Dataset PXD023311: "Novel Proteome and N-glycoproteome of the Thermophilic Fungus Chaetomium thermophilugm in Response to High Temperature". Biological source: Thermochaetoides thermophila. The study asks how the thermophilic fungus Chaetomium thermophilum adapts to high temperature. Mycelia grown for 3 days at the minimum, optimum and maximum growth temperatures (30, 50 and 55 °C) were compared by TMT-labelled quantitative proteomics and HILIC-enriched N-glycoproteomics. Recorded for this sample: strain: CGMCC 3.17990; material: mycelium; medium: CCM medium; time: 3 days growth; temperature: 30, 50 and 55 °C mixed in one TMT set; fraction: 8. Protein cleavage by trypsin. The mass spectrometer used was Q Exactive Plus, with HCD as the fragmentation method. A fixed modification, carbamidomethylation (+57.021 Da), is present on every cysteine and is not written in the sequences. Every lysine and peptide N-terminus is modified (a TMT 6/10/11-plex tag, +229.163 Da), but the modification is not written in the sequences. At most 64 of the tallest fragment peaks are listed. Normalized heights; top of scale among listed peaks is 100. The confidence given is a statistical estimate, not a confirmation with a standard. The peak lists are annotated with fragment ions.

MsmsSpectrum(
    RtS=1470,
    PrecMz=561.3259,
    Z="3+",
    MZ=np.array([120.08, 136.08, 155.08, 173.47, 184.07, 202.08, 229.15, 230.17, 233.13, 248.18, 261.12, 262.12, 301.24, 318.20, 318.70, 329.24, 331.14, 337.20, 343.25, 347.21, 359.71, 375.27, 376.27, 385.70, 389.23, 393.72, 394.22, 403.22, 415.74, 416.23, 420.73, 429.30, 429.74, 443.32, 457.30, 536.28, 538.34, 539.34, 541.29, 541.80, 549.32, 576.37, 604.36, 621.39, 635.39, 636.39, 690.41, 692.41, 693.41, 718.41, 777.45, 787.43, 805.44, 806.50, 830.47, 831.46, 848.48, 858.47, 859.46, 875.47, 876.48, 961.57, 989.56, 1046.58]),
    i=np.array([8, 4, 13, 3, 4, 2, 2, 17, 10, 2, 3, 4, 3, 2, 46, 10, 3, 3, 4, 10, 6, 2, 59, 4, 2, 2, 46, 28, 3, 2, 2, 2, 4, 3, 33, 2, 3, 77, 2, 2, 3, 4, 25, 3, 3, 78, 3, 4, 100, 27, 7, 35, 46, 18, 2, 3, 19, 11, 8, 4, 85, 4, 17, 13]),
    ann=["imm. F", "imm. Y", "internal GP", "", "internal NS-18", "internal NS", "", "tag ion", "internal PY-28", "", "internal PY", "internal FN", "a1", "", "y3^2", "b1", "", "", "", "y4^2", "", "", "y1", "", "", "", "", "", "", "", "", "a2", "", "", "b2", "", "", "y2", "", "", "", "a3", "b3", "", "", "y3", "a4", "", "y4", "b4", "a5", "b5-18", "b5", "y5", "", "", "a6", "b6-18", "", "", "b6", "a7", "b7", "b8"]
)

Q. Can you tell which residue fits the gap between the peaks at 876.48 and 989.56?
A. Delta = 113.08; match: leucine or isoleucine (L/I) (residue mass 113.08).

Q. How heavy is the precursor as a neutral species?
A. The calculation (m/z − 1.00728) × 3 returns 1680.956 Da.

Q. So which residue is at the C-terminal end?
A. K, that is, lysine.

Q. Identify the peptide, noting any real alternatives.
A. VQFNSALGPYK, almost certain, 99%

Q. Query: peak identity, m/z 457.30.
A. mz=457.30; ion=b2; description=the first 2 residues (VQ), charge 1+

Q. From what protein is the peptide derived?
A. Glutamate dehydrogenase (CTHT_0027970, G0S7F6, Chaetomium thermophilum), residues 68 to 78.